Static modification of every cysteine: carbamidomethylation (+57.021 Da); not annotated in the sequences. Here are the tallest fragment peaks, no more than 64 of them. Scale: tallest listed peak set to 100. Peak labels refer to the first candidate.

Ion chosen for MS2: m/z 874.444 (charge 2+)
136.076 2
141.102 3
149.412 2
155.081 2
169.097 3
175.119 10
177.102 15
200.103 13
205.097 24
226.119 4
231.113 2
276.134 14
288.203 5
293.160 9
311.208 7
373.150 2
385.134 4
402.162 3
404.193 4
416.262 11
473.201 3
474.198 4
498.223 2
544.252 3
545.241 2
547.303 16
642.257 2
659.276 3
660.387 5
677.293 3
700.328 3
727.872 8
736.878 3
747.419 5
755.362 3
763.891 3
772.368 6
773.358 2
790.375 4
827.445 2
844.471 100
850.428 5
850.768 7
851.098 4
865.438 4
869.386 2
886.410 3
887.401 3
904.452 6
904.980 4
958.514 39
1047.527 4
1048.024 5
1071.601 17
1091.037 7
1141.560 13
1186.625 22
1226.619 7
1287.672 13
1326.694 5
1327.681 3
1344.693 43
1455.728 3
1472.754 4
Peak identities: y1 (175.119), a2 (177.102), internal AQ (200.103), b2 (205.097), b3 (276.134), y2 (288.203), internal QGTD (402.162), b4 (404.193), y3 (416.262), b6-H2O (544.252), b6-NH3 (545.241), y4 (547.303), b7-H2O (659.276), y5 (660.387), b7 (677.293), y13-H2O^2+ (727.872), y13^2+ (736.878), y6 (747.419), y14-NH3^2+ (763.891), b8-H2O (772.368), b8 (790.375), y7-NH3 (827.445), y7 (844.471), precursor-H2O^2+ (865.438), b9-H2O (886.410), y8 (958.514), y9 (1071.601), y10 (1186.625), y11 (1287.672), y12-H2O (1326.694), y12 (1344.693), y13-NH3 (1455.728), y13 (1472.754)
Sequence: GFAQGTDLNPSLMQIR
Probability: 99%
PTMs: none; Formula: C75H122N22O24S; Monoisotopic mass: 1746.8723 Da; Intensity explained: 76%; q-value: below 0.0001; Observed mass: 1746.873 Da

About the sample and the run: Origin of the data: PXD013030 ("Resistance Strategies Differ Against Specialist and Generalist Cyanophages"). Recorded for this sample: organism: Synechococcus; treatment: cyanophage infection. The proteins had been digested by trypsin. Setup: Q Exactive, HCD.